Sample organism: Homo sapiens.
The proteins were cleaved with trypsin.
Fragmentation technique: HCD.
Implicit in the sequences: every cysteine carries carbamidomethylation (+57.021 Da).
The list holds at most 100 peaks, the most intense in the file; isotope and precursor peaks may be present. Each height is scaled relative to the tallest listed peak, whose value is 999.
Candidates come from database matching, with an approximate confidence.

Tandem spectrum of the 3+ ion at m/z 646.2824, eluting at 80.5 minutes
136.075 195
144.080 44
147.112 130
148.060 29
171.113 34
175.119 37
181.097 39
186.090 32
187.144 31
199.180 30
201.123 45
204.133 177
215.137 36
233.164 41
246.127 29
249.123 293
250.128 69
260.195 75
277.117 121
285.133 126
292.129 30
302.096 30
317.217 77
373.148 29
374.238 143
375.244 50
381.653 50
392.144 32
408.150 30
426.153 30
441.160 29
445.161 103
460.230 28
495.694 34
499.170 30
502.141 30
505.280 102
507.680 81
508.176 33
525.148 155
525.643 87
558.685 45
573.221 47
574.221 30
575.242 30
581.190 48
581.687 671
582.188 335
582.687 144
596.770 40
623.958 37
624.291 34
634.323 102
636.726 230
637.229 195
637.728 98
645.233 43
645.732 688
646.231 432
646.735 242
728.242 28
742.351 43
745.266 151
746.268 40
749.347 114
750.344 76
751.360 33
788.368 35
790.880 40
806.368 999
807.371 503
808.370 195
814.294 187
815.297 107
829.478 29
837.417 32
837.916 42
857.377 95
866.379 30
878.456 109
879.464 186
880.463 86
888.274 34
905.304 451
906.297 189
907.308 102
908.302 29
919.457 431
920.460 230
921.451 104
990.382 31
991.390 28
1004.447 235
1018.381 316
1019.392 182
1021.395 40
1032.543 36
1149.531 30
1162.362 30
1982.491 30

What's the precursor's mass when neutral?
In daltons, 1935.825, from (m/z − 1.00728) × 3.

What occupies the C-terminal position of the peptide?
K = lysine.

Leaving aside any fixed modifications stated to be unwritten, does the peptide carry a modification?
Yes. To report: deamidation on N5.

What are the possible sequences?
{"FHCQN(+0.98)GCILGDEMGLGK": "confident, 98%"}

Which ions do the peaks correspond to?
806.368: y8, 807.371: y8 13C, 905.304: b7, 919.457: y9, 1018.381: b8, 920.460: y9 13C, 808.370: y8 13C2, 1019.392: b8 13C, 204.133: y2, 745.266: b6, 374.238: y4, 147.112: y1, 285.133: b2, 749.347: y7, 445.161: b3, 634.323: y6, 505.280: y5, 317.217: y3, 750.344: y7 13C, 375.244: y4 13C, 573.221: b4, 746.268: b6 13C, 1032.543: y10, 888.274: b7-NH3, 171.113: LG internal, 990.382: a8, 426.153: HCQ internal, 574.221: b4 13C, 302.096: GDE internal, 991.390: a8 13C, 728.242: b6-NH3, 460.230: y9++

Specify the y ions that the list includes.
y1, y2, y3, y4, y5, y6, y7, y8, y9 and y10.

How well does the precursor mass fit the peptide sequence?
The error is -1.2 ppm relative to the theoretical m/z of 646.2832.